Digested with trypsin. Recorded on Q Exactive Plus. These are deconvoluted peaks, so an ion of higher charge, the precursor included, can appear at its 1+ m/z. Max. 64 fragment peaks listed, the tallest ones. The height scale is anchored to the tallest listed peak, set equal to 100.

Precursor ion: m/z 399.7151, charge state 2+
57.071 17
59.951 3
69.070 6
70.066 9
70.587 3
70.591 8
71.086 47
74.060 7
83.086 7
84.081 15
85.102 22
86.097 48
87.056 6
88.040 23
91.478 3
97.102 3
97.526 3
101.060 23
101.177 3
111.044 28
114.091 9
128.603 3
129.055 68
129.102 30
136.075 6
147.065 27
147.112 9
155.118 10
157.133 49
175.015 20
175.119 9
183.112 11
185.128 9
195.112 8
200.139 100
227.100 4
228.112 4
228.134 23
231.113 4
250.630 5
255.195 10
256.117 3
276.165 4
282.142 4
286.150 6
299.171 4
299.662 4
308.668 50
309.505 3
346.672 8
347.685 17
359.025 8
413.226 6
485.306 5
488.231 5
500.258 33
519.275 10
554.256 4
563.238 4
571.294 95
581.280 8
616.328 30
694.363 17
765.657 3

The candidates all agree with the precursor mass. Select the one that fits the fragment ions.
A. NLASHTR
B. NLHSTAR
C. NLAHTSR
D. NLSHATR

A

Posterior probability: 98%
Identified fragments: imm. T (74.060), imm. L/I (86.097), a1 (87.056), y1 (175.119), a2 (200.139), b2 (228.134), y4^2+ (250.630), y2 (276.165), b3-17 (282.142), y5^2+ (286.150), b3 (299.171), y3 (413.226), y4 (500.258), y5 (571.294)